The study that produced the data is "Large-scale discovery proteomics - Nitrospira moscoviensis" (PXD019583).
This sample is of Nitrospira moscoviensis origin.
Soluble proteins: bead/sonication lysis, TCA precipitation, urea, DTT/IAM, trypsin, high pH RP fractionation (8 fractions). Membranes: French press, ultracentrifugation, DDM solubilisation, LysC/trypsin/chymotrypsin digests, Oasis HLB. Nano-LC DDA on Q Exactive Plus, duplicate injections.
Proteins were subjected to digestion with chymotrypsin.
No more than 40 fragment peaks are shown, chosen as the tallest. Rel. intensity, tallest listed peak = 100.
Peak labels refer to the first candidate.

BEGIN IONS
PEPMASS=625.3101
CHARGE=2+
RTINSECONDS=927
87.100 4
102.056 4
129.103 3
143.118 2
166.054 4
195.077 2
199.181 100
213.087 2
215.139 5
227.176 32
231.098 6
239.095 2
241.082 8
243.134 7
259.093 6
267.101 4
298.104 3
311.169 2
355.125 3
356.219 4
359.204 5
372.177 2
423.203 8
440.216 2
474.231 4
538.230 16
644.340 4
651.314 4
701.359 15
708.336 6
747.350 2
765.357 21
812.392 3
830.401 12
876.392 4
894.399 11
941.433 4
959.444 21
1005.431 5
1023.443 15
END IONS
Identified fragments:
102.056	imm. E
166.054	y1
199.181	a2
215.139	int(IE-CO)
227.176	b2
231.098	int(EE-CO)
241.082	int(EE-H2O)
243.134	int(IE)
259.093	int(EE)
267.101	y2
356.219	b3
359.204	y3-CH4SO
372.177	int(IEE)
423.203	y3
474.231	y4-CH4SO
538.230	y4
644.340	y6-CH4SO
651.314	y5
701.359	y7-CH4SO
708.336	y6
747.350	y7-H2O
765.357	y7
830.401	y8-CH4SO
876.392	y8-H2O
894.399	y8
959.444	y9-CH4SO
1005.431	y9-H2O
1023.443	y9
Candidate: LIEEGGIDRTM(+15.99) - 0.99
Modified residues: oxidation on M11
Calculated monoisotopic mass: 1248.6020 Da
Precursor error: +2.9 ppm
Explained intensity: 91%
Cleavages seen: 9 of 10
Protein's organism: Nitrospira moscoviensis
Specificity: one end was not made by the enzyme
Order not shown by the fragments: none